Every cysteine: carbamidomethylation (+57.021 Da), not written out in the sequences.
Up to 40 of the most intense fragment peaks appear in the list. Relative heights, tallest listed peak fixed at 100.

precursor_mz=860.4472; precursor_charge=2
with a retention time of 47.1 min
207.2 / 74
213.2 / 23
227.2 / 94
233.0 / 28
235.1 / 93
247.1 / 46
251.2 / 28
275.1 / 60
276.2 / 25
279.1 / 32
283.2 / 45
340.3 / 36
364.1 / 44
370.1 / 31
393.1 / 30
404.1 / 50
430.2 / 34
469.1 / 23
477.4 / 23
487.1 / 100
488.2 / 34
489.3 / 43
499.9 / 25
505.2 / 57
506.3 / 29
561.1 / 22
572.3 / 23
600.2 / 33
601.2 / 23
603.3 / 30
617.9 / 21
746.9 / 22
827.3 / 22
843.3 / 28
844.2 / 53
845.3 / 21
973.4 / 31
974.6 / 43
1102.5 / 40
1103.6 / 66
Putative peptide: [Gln->pyro-Glu]-QYETLEEQLNTLKK
Probability: 99%
Elemental formula: C76H122N18O27
Calculated monoisotopic mass: 1718.8727 Da
Precursor mass error: +4.2 ppm
Explained intensity: 31%
Bond coverage: 7 of 13
Taxon: Bacillus subtilis
Order not fixed by the main ion series: Q1-E3, E7-L9, T11-L12
Marked peaks: a_2 = 247.1, y_2 = 275.1, b_3 = 404.1, b_4-H2O or y_8²⁺ = 487.1, y_4 = 489.3, b_4 = 505.2, b_5-H2O = 600.2, y_5 = 603.3, y_8 = 973.4, y_9 = 1102.5

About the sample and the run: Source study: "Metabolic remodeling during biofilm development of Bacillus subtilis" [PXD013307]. Sample: Bacillus subtilis subsp. subtilis NCIB 3610 = ATCC 6051 = DSM 10. Sample conditions: strain: NCIB 3610; material: pellicle biofilm cells; time: 28 h. Proteins were cut into peptides with trypsin. Fragmentation used: HCD. Fragment tolerance: 0.5 m/z.